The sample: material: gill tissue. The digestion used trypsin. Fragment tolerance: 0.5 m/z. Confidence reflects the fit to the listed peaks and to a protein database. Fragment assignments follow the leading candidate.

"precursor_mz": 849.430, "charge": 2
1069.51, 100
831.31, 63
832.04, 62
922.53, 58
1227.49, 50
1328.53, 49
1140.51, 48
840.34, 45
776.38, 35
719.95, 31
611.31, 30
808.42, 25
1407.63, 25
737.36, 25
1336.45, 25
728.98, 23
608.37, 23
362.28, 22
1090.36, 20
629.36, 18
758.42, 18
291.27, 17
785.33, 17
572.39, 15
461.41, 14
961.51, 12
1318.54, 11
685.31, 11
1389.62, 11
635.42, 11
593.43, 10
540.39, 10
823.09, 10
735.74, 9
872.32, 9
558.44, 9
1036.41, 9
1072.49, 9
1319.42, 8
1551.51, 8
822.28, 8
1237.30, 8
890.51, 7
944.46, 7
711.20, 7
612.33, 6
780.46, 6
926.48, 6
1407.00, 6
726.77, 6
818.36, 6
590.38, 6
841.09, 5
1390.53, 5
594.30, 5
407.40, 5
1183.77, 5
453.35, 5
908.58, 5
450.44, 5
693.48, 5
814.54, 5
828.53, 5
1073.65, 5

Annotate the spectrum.
291.27 is y3 +GSK, 362.28 is y4 +A, 461.41 is y5 +V, 608.37 is y6 +F, 737.36 is y7 +E, 808.42 is y8 +A, 922.53 is y9 +N, 1069.51 is y10 +F, 1140.51 is y11 +A, 1227.49 is y12 +S, 1328.53 is y13 +T, 728.98 is y14(2+) +Q, 785.33 is y15(2+) +I, 558.44 is b6, 629.36 is b7 +A, 776.38 is b8 +F, 890.51 is b9 +N, 961.51 is b10 +A, 1090.36 is b11 +E, 1336.45 is b13 +FV, 1407.63 is b14 +A, 1551.51 is b16 +GS, 590.38 is y6-H2O, 719.95 is y14-H2O(2+), 453.35 is b5-H2O, 540.39 is b6-H2O, 611.31 is b7-H2O, 758.42 is b8-H2O, 872.32 is b9-H2O, 944.46 is b10-NH3, 1072.49 is b11-H2O, 1318.54 is b13-H2O, 1389.62 is b14-H2O, 840.34 is p-H2O(2+), 1073.65 is b11-H2O iso1, 1319.42 is b13-H2O iso1

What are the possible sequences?
1. GAIQTSAFNAEFVAGSK, 99%

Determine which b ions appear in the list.
b6, b7, b8, b9, b10, b11, b13, b14 and b16.

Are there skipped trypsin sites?
No missed sites.